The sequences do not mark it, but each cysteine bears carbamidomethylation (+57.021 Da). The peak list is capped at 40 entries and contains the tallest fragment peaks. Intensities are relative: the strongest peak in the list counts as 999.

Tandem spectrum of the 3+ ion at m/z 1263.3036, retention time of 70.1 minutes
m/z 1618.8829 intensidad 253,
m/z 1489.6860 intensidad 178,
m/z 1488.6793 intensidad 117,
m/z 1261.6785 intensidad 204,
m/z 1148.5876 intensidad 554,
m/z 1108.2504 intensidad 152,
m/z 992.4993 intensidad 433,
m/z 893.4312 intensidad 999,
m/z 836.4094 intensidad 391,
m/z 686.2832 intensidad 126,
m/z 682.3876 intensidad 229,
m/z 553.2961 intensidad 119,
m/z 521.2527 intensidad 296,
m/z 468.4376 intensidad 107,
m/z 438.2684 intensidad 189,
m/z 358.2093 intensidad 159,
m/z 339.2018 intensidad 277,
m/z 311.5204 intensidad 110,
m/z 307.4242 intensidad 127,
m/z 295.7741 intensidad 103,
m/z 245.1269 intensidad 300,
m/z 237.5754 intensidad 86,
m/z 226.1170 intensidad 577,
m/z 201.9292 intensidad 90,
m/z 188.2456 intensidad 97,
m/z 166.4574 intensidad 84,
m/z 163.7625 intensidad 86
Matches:
- AFDTEGDPQKATGVAPQIVDEPFIIGVVGPAFSGETK (60%)
Precursor neutral mass: 3786.889 Da
Annotated peaks:
m/z 226.1170: internal PQ
m/z 245.1269: internal PF
m/z 339.2018: internal PQI
m/z 358.2093: internal PFI
m/z 438.2684: internal PQIV
m/z 521.2527: y5
m/z 553.2961: internal PQIVD
m/z 836.4094: y8
m/z 893.4312: y9
m/z 992.4993: y10
m/z 1148.5876: y12
m/z 1261.6785: y13
m/z 1488.6793: b15
m/z 1489.6860: b15 iso1
m/z 1618.8829: y16

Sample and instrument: The sample under study is from Mycolicibacterium smegmatis. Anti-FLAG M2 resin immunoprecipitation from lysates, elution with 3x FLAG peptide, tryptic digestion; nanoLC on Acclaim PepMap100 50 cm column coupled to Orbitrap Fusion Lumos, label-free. Recorded for this sample: material: cells; genotype: ApeB-FLAG; treatment: anhydrotetracycline induction; dose: 10 ng/mL anhydrotetracycline; time: stationary phase (24 h); medium: Middlebrook 7H9 with 0.2% glycerol and 0.05% Tween 80; extract: anti-FLAG immunoprecipitation eluate. The protease used was trypsin. Mass spectrometer: Orbitrap Fusion Lumos. Fragmentation method: HCD.